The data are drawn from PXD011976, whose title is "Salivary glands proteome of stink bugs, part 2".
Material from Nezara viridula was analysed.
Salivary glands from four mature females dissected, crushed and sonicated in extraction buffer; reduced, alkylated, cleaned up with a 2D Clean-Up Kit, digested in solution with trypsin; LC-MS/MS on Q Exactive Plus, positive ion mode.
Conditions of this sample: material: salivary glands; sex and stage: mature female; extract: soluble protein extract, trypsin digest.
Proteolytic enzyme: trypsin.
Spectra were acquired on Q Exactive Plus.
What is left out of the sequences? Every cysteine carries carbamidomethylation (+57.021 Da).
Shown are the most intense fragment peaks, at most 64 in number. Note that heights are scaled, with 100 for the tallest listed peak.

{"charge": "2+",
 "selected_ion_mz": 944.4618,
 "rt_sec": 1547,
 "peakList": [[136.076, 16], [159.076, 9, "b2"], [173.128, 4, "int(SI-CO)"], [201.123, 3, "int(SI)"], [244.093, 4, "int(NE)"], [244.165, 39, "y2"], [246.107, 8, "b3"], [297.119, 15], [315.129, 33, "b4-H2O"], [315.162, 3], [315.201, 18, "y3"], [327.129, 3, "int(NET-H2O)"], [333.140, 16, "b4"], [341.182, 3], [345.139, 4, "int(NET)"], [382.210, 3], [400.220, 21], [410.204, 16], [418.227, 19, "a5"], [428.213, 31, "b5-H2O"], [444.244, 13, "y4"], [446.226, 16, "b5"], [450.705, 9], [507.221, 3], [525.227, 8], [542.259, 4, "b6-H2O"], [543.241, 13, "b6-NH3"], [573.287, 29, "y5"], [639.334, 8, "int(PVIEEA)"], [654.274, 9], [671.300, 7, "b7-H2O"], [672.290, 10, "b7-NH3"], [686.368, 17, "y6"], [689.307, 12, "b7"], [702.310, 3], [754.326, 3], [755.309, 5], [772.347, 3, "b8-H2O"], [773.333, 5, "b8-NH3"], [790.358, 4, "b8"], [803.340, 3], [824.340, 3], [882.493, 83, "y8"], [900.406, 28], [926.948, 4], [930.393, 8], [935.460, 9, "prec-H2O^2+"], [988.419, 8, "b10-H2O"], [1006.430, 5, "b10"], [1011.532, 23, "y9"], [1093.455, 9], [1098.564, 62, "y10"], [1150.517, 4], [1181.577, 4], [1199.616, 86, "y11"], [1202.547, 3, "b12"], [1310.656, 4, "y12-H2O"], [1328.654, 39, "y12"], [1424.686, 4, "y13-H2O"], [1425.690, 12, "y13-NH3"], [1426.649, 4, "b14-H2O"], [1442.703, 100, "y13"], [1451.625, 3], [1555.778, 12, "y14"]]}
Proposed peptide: TGSSINETSEPVIEEAPK
Conf.: 99%
Not ruled out: -
Theoretical neutral mass: 1886.9109 Da
Error: -1.0 ppm
Matched intensity: 81%
Cleavages seen: 14 of 17
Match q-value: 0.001
Protein: Uncharacterized protein (NEZAVI_LOCUS7924, A0A9P0MPK7)
Protein positions: 249-266
Protein's organism: Nezara viridula